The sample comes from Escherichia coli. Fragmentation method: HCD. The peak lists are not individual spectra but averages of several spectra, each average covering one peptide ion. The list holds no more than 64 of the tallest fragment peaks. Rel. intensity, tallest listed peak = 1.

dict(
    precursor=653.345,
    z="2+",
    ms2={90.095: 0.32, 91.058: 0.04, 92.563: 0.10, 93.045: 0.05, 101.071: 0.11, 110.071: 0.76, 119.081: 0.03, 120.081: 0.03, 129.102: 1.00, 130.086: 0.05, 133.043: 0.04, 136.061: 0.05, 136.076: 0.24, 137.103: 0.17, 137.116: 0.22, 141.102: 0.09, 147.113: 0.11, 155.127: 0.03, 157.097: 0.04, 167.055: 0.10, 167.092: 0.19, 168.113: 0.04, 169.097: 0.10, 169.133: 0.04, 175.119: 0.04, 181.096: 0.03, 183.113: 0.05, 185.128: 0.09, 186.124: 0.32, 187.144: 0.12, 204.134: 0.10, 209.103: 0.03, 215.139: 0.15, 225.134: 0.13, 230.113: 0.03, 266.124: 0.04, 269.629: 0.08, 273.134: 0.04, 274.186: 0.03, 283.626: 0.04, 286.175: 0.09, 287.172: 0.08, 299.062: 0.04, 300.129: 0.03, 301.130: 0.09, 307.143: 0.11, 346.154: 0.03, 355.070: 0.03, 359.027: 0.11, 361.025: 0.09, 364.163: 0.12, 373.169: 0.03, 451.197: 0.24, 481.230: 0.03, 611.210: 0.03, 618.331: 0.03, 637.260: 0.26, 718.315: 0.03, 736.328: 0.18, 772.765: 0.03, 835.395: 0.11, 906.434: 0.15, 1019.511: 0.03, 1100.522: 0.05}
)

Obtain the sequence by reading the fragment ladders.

A neutral mass of 1304.675 Da follows from the precursor at m/z 653.345 with charge 2+.

y ions read from the C-terminal end; the starting point is water plus a proton (19.018):
y1 147.113: +128.095 = K
y2 204.134: +57.021 = G
y3 307.143: +103.009 = C
y4 364.163: +57.020 = G
y5 451.197: +87.034 = S
y? 637.260: +186.063 = a mass that would fit W, or A + D, or E + G
y? 736.328: +99.068 = V
y? 835.395: +99.067 = V
y? 906.434: +71.039 = A
y? 1019.511: +113.077 = L/I
Delta mass, final y ion to intact peptide (MH+): 286.17 = an unassigned stretch

Beginning at a proton (1.007), read the b ions from the N-terminus:
b2 186.124: +185.117 = a mass that would fit G + K
b3 287.172: +101.048 = T

What the steps support is <gap 185.117>TLAVV<gap 186.063>SGCGK; they leave the rest open. L stands for leucine or isoleucine, which have the same mass.

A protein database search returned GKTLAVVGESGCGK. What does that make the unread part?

- GK: calculated 185.116, observed 185.117
- GE: calculated 186.064, observed 186.063
Total: 1304.676 Da calculated, 1304.675 Da from the precursor.

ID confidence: near certain
Assignments: y1 at 147.113, y2 at 204.134, y3 at 307.143, y4 at 364.163, y5 at 451.197, y7 at 637.260, y8 at 736.328, y9 at 835.395, y10 at 906.434, y11 at 1019.511, b2 at 186.124, b3 at 287.172, y1-H2O at 129.102, y1-NH3 at 130.086, y4-H2O at 346.154, y8-H2O at 718.315, b2-H2O at 168.113, b2-NH3 at 169.097, int TLA at 286.175, int VGES at 373.169